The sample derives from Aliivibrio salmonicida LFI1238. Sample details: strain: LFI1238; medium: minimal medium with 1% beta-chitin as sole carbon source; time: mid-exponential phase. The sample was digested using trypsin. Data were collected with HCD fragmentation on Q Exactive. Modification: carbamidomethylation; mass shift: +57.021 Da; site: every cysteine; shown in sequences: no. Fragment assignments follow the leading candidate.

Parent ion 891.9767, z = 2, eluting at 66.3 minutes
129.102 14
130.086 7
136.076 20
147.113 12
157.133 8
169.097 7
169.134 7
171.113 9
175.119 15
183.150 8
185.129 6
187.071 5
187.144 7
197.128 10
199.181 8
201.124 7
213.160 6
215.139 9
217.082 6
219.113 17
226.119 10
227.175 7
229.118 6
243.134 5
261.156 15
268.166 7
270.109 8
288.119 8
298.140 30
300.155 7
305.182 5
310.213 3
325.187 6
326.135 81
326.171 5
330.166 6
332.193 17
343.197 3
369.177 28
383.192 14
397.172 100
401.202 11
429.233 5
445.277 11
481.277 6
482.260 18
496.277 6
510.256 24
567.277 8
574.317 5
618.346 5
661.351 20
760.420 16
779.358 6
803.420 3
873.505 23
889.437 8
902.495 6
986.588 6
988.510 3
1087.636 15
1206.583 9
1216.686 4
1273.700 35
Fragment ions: 147.113 = y1; 261.156 = y2; 332.193 = y3; 445.277 = y4; 574.317 = y5; 661.351 = y6; 760.420 = y7; 873.505 = y8; 986.588 = y9; 1087.636 = y10; 1216.686 = y11; 1273.700 = y12; 326.135 = b3; 397.172 = b4; 510.256 = b5; 567.277 = b6; 129.102 = y1-H2O; 130.086 = y1-NH3; 779.358 = b8-H2O; 298.140 = a3; 369.177 = a4; 482.260 = a5; 157.133 = AI-CO internal; 171.113 = VA internal; 185.129 = AI internal; 187.071 = GE internal; 187.144 = TI-CO internal; 197.128 = TI-H2O internal; 199.181 = II-CO internal; 213.160 = IV internal; 215.139 = TI internal; 217.082 = SE internal; 227.175 = II internal; 243.134 = EL internal; 270.109 = GET-H2O internal; 288.119 = GET internal; 300.155 = IGE internal; 330.166 = SEL internal; 401.202 = IGET internal; 429.233 = IVSE internal
Candidates:
1. [Gln->pyro-Glu]-QDVAIGETIIVSELANK (confidence 0.99)
PTMs: cyclisation to pyroglutamate on the N-terminus; Formula: C78H131N19O28; Calculated monoisotopic mass: 1781.9411 Da; Explained intensity: 77%; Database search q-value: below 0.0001; Precursor neutral mass: 1781.939 Da